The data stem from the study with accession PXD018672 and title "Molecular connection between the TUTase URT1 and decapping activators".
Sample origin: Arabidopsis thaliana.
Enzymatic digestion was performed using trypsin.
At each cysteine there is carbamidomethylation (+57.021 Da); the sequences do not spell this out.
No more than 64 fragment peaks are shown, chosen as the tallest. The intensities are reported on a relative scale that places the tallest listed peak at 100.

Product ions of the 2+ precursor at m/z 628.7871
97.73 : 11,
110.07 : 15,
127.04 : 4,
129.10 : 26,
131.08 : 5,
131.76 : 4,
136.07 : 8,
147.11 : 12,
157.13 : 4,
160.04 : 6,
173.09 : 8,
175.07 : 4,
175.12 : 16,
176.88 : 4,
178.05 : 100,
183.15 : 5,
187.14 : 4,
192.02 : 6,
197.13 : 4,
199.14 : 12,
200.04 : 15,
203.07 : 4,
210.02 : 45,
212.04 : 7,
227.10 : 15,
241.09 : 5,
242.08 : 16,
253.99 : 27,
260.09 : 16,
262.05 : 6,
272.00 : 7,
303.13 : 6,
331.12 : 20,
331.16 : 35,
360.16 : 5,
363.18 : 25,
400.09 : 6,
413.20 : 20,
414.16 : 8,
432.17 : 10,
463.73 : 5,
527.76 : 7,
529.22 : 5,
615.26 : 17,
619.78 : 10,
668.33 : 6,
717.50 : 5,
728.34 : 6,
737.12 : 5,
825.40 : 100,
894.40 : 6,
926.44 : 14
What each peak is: Imm-H = 110.07, internal-AT = 173.09, a2 = 175.07, y1 = 175.12, b2 = 203.07, b3-H2O = 242.08, b3 = 260.09, a4 = 303.13, b4 = 331.12, y3 = 363.18, y7 2+ = 413.20, b5-H2O = 414.16, b5 = 432.17, y8 2+ = 463.73, y10 2+ = 527.76, b6 = 529.22, y5 = 615.26, precursor-H2O 2+ = 619.78, y6 = 728.34, y7 = 825.40, b9 = 894.40, y8 = 926.44
Sequence: DSGATPIHDGMR
Probability correct: 99%
Formula: C50H81N17O19S
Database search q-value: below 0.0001
From protein: Putative transcription elongation factor SPT5 homolog 1 (At4g08350, Q9STN3)
Taxon: Arabidopsis thaliana
Residues whose order the peaks leave open: D1-S2, H8-D9, G10-M11